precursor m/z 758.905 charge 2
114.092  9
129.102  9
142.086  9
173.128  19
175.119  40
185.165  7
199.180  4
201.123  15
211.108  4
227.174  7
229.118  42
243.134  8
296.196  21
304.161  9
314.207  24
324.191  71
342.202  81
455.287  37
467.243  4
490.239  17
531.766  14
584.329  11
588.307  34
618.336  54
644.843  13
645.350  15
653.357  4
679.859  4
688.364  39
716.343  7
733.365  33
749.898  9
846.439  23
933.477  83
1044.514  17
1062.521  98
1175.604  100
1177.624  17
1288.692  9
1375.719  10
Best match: (+42.01)-VSILESLDKWER
Est. probability: 99%
Other contenders: none found
PTMs: acetylation on the N-terminus
Bonds covered: 11 of 11
Protein's organism: Homo sapiens
Observed mass: 1515.795 Da
Marked peaks:
* 114.092 = a1
* 142.086 = b1
* 175.119 = y1
* 199.180 = internal IL-CO
* 201.123 = a2
* 211.108 = b2-H2O
* 227.174 = internal IL
* 229.118 = b2
* 243.134 = internal LE
* 304.161 = y2
* 314.207 = a3
* 324.191 = b3-H2O
* 342.202 = b3
* 455.287 = b4
* 467.243 = y7++
* 490.239 = y3
* 531.766 = y8++
* 584.329 = b5
* 588.307 = y9++
* 618.336 = y4
* 644.843 = y10++
* 645.350 = y10++ isotope
* 653.357 = b6-H2O
* 688.364 = y11++
* 733.365 = y5
* 749.898 = parent-H2O++
* 846.439 = y6
* 933.477 = y7
* 1044.514 = y8-H2O
* 1062.521 = y8
* 1175.604 = y9
* 1288.692 = y10
* 1375.719 = y11

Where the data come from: The sample material stems from Homo sapiens. Digestion of the proteins employed trypsin. Precursors were fragmented using HCD.